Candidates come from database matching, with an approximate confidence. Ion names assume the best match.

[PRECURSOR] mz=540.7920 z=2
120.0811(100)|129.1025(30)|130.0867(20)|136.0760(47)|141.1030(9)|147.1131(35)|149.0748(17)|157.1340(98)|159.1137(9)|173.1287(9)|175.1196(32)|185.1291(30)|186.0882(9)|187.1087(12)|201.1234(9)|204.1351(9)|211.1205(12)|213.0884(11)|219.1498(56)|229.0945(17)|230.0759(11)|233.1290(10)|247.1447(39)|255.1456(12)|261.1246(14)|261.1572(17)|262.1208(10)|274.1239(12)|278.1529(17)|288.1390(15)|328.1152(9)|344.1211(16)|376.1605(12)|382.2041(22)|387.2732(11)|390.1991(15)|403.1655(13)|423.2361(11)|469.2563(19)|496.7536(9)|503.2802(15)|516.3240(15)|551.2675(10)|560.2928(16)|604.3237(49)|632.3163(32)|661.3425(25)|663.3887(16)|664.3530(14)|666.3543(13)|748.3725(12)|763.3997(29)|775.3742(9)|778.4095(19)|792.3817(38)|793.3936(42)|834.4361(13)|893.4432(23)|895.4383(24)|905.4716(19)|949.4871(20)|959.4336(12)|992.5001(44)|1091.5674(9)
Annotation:
147.1131: y1 +K
204.1351: y2 +G
390.1991: y3 +E[Carbamidomethyl]
503.2802: y4 +L
763.3997: y6 +PY
382.2041: y6(2+)
834.4361: y7 +A
247.1447: b2 +VF
129.1025: y1-H2O
130.0867: y1-NH3
187.1087: y2-NH3
560.2928: b5-H2O
219.1498: a2
120.0811: Imm-F
136.0760: Imm-Y
Top hit: VFAPYLE[Carbamidomethyl]GK
How sure: 70%
Also possible: VFAPYLEGK[Carbamidomethyl] (confidence 5%)
The peaks do not settle the modification site.
Precursor neutral mass: 1079.569 Da

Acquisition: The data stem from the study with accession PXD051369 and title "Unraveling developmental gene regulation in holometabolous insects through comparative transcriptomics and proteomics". The biological source of the sample is Bombyx mori. Recorded for this sample: material: whole animal; time: pupa, day 3 post-pupation; stage: pupa. The sample was digested using trypsin. Instrument used: Orbitrap Exploris 480. Fragmentation used: HCD.